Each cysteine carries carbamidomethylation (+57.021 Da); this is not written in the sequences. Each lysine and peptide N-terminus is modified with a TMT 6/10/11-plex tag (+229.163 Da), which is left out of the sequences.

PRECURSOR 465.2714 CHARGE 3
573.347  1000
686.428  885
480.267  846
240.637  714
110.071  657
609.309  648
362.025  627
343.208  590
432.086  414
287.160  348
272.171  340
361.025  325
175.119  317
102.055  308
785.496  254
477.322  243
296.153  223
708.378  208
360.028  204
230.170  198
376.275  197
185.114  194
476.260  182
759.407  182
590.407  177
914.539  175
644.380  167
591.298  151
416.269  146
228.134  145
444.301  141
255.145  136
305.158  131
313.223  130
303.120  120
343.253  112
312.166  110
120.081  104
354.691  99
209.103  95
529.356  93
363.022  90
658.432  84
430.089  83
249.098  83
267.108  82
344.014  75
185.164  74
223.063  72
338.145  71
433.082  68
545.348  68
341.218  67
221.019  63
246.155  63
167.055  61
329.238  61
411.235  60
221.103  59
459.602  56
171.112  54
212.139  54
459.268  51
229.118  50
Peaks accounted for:
175.119	y1 +R
272.171	y2 +P
343.208	y3 +A
480.267	y4 +H
240.637	y4^2
609.309	y5 +E
305.158	y5^2
708.378	y6 +V
354.691	y6^2
411.235	y7^2 +L
343.253	b1 +L
444.301	b2 +T
573.347	b3 +E
686.428	b4 +L
785.496	b5 +V
914.539	b6 +E
255.145	y2-NH3
591.298	y5-H2O
296.153	y5-H2O^2
545.348	a3
658.432	a4
459.268	precursor-H2O^3
209.103	int. HA
229.118	int. VE
249.098	int. EH-H2O
267.108	int. EH
338.145	int. EHA
102.055	Imm-E
110.071	Imm-H
230.170	whole tag
459.602	precursor-H2O^3 iso1
Proposed peptide: LTELVEHAPR
Assignment confidence: very high
Calculated mass: 1392.7928 Da
Explained intensity: 64%
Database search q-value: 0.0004
From protein: Alpha-1,4-glucan:maltose-1-phosphate maltosyltransferase (glgE, A0ABX6NFE2)
Protein positions: 444-453
Neutral mass: 1392.792 Da
Residues the ladder does not order: none

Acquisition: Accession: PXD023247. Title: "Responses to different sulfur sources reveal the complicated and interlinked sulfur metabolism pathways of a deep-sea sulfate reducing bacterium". Source organism: Oceanidesulfovibrio marinus. Protease: trypsin. Acquisition details: instrument Q Exactive Plus, fragmentation HCD.